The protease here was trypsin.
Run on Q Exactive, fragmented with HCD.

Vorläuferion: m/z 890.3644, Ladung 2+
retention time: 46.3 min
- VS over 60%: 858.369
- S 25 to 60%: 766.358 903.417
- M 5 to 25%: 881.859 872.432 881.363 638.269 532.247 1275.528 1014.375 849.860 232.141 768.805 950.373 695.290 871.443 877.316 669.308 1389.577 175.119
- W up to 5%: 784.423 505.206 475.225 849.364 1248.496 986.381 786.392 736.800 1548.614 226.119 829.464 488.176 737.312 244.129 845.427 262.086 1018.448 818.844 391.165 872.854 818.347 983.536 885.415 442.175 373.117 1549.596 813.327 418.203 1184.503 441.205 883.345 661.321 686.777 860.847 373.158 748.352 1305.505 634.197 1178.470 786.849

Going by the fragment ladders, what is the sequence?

The 2+ precursor at m/z 890.3644 corresponds to a neutral mass of 1778.714 Da.

y-ion ladder, read starting at the C-terminus, from H2O plus a proton (19.018):
y1 175.119: +156.101 = R
y2 232.141: +57.022 = G
y? 418.203: +186.062 = a gap that fits W, or A + D, or E + G (order open)
y? 475.225: +57.022 = G
y? 532.247: +57.022 = G
y? 669.308: +137.061 = H
y? 766.358: +97.050 = P
y? 903.417: +137.059 = H
y? 1018.448: +115.031 = D
y? 1178.470: +160.022 = C(+57.02)
y? 1275.528: +97.058 = P
y? 1389.577: +114.049 = N
From the end of the y ladder to the whole peptide (MH+): 390.14 = unidentified residues

b series, reading in from the N-terminus, initial value a proton (1.007):
b? 244.129: +243.122 = a gap that fits D + K, or R + S (order open)
b? 391.165: +147.036 = M(+15.99)
b? 505.206: +114.041 = N
b? 877.316: +372.110 = unidentified residues
b? 1014.375: +137.059 = H
b? 1248.496: +234.121 = a gap that fits H + P (order open)
b? 1305.505: +57.009 = G

These singly charged ions give only part of the sequence: (243.122 Da)M[+15.9949]NPC[+57.0215]DHPHGG(186.062 Da)GR.

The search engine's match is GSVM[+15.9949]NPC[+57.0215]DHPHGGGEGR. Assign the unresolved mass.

- GSV: calculated 243.122, observed 243.122
- GE: calculated 186.064, observed 186.062
Total: 1778.721 Da calculated, 1778.714 Da from the precursor.

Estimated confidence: highly likely
Explained peaks:
- 175.119: y1
- 226.119: b3-H2O
- 232.141: y2
- 244.129: b3
- 262.086: int M[+15.9949]N
- 373.117: int PC[+57.0215]D
- 373.158: b4-H2O
- 391.165: b4
- 418.203: y4
- 475.225: y5
- 488.176: b5-NH3
- 505.206: b5
- 532.247: y6
- 638.269: y12²⁺
- 669.308: y7
- 686.777: y13-NH3²⁺
- 695.290: y13²⁺
- 748.352: y8-H2O
- 766.358: y8
- 768.805: y14²⁺
- 818.347: y15²⁺
- 818.844: y15²⁺ M+1
- 858.369: parent-CH4SO²⁺
- 877.316: b8
- 881.363: parent-H2O²⁺
- 881.859: parent-NH3²⁺
- 885.415: y9-H2O
- 903.417: y9
- 950.373: b9-CH4SO
- 986.381: a9
- 1014.375: b9
- 1018.448: y10
- 1178.470: y11
- 1248.496: b11
- 1275.528: y12
- 1305.505: b12
- 1389.577: y13